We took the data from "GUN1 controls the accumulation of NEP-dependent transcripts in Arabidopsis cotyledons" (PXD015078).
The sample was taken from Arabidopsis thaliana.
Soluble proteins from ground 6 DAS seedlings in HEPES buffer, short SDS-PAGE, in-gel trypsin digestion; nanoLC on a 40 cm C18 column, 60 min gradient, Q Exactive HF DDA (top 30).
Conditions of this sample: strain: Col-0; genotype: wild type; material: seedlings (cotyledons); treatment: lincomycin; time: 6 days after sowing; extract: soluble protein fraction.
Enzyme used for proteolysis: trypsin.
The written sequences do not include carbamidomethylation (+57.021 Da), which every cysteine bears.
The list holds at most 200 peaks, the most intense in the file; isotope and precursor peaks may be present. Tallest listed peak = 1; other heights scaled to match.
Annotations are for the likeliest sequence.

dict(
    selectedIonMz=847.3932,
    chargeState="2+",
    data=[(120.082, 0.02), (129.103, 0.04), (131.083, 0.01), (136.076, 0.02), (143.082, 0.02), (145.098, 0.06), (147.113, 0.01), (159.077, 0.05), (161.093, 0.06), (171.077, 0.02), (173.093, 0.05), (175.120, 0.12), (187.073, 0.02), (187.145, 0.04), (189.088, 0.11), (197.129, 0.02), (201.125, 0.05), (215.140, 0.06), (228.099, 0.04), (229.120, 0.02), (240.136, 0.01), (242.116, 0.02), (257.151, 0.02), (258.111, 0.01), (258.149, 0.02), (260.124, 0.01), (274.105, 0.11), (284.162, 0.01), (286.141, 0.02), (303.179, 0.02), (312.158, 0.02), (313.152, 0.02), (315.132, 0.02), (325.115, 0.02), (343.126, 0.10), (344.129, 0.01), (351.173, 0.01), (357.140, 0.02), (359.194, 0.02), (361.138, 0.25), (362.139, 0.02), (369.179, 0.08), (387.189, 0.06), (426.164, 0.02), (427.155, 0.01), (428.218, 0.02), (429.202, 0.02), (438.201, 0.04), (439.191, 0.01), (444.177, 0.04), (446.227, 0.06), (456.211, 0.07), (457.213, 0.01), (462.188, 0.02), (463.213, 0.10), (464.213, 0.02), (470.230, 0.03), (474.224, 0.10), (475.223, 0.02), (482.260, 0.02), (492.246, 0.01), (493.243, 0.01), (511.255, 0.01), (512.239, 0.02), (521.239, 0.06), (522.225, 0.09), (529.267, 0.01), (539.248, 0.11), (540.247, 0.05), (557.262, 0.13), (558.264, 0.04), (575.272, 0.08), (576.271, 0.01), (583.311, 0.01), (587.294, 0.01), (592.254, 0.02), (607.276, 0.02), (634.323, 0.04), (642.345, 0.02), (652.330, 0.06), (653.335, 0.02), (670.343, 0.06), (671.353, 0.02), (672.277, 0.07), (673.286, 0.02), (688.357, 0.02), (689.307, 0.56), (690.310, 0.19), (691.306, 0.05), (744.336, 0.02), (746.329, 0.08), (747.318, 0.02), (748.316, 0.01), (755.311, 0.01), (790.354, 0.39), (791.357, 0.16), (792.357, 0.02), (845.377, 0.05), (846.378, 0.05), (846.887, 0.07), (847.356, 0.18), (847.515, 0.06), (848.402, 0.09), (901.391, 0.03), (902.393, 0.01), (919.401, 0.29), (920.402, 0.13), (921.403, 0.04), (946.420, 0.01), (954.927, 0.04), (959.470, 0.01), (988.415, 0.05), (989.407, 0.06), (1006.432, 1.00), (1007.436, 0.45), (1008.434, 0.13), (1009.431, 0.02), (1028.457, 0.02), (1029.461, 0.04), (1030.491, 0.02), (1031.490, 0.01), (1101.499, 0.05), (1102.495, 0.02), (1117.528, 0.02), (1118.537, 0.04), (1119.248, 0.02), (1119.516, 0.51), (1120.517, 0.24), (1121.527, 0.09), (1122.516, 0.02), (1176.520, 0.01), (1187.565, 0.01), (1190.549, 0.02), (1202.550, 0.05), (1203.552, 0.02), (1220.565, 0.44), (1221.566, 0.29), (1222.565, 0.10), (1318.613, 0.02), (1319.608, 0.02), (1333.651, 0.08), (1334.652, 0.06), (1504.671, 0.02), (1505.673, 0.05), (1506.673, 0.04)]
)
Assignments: 131.083: int. TG-CO; 159.077: int. TG; 161.093: a2; 171.077: b2-H2O; 175.120: y1; 187.145: int. LT-CO; 189.088: b2; 197.129: int. LT-H2O; 201.125: int. LS; 215.140: int. LT; 228.099: b3-H2O; 229.120: int. DL; 274.105: int. TGD; 286.141: int. GDL; 303.179: y2; 343.126: b4-H2O; 344.129: b4-H2O isotope; 361.138: b4; 362.139: b4 isotope; 387.189: int. TGDL; 446.227: a5; 456.211: b5-H2O; 457.213: b5-H2O isotope; 463.213: y3; 464.213: y3 isotope; 474.224: b5; 475.223: b5 isotope; 557.262: b6-H2O; 558.264: b6-H2O isotope; 575.272: b6; 576.271: b6 isotope; 592.254: y4; 670.343: b7-H2O; 672.277: y5-NH3; 673.286: y5-NH3 isotope; 688.357: b7; 689.307: y5; 690.310: y5 isotope; 790.354: y6; 791.357: y6 isotope; 792.357: y6 2nd isotope; 901.391: y7-H2O; 902.393: y7-H2O isotope; 919.401: y7; 920.402: y7 isotope; 921.403: y7 2nd isotope; 988.415: y8-H2O; 989.407: y8-NH3; 1006.432: y8; 1007.436: y8 isotope; 1008.434: y8 2nd isotope; 1009.431: y8 3rd isotope; 1101.499: y9-H2O; 1102.495: y9-H2O isotope; 1119.516: y9; 1120.517: y9 isotope; 1121.527: y9 2nd isotope; 1202.550: y10-H2O; 1203.552: y10-H2O isotope; 1220.565: y10; 1221.566: y10 isotope; 1222.565: y10 2nd isotope; 1333.651: y11; 1334.652: y11 isotope
Possible sequences:
- STGDLTLSETPECQR (very strong, 99%)
Elemental formula: C67H112N20O29S
Intensity explained: 75%
Cleavages seen: 12 of 14
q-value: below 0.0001
Observed mass: 1692.772 Da
Residues the ladder does not order: S1-T2, G3-D4